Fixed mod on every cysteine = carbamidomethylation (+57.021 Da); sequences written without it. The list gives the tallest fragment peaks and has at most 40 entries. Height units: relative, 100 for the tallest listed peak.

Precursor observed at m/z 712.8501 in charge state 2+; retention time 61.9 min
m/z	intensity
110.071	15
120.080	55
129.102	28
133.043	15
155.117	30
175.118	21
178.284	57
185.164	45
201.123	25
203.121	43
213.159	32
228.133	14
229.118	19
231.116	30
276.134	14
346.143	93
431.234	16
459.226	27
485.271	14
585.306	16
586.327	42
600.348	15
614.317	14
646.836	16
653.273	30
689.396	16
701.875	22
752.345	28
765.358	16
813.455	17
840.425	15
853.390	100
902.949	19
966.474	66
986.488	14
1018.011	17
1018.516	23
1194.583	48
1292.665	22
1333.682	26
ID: VMDLITVCCVSK [very strong]
Molecular formula: C59H105N15O19S3 | Monoisotopic mass: 1423.6873 Da | Bond coverage: 6 of 11 | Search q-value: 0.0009 | Species: Homo sapiens | Cleavage: one end was not made by the enzyme | Order taken from the database: V1-M2, C8-K12
Peak annotations: {"y1-H2O": 129.102, "imm. C(cam)": 133.043, "a2": 203.121, "b2": 231.116, "b3": 346.143, "a4": 431.234, "b4": 459.226, "y5": 653.273, "y6": 752.345, "y7": 853.390, "y8": 966.474, "y10": 1194.583}

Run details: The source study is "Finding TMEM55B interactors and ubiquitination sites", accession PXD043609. Sample source (organism): Homo sapiens. The sample: strain: U2OS; material: cells; genotype: overexpression of TMEM55B-GFP; extract: GFP immunoprecipitation, gel bands. The proteins were cleaved with trypsin. The instrument in this experiment was Orbitrap Fusion Lumos; ions were fragmented by HCD.